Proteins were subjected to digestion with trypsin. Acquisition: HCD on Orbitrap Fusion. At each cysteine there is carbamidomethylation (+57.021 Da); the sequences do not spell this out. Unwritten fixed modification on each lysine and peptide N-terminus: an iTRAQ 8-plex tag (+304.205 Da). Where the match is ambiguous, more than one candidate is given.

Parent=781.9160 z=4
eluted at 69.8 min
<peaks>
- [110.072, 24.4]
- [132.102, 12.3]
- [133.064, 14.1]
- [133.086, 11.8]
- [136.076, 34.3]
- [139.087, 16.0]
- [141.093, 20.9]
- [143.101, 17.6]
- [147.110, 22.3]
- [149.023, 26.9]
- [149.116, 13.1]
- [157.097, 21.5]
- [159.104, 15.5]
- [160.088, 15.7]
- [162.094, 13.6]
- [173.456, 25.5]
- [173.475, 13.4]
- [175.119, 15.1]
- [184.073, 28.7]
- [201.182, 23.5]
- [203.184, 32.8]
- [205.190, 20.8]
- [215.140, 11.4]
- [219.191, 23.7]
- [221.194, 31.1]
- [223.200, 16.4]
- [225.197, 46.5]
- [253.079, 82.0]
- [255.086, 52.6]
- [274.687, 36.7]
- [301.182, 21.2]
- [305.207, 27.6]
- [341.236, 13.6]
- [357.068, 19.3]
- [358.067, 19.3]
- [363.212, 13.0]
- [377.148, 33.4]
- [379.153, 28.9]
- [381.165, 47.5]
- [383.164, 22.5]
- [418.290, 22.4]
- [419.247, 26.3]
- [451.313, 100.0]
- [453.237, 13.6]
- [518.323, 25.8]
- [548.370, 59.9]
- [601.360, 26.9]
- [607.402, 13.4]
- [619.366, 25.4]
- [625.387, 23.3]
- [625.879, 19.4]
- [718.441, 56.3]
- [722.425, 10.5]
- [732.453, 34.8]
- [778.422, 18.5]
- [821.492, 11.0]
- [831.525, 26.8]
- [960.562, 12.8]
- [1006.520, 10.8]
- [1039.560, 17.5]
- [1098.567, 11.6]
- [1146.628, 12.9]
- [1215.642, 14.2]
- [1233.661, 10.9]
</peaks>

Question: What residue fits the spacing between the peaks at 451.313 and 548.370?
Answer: The gap equals 97.057 and corresponds to proline (P), which has a residue mass of 97.053.

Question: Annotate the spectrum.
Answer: 451.313 -> y1 +K, 548.370 -> y2 +P, 274.687 -> y2++, 732.453 -> y4 +PS, 1039.560 -> y7 +SGY, 419.247 -> b1 +N, 518.323 -> b2 +V, 619.366 -> b3 +T, 718.441 -> b4 +V, 831.525 -> b5 +I, 960.562 -> b6 +E, 1146.628 -> b8 +GE, 1233.661 -> b9 +S, 601.360 -> b3-H2O, 1215.642 -> b9-H2O, 110.072 -> imm. H, 136.076 -> imm. Y

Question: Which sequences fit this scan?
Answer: NVTVIEGESVTLECHISGYPSPK (confidence 99%)

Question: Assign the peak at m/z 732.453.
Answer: It is y4 at m/z 732.453: the last 4 residues (PSPK), charge 1+.

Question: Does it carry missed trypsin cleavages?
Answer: None.

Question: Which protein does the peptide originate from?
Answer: Titin (A0A8D0P1X1), residues 906 to 928 (shared; other genes: 31).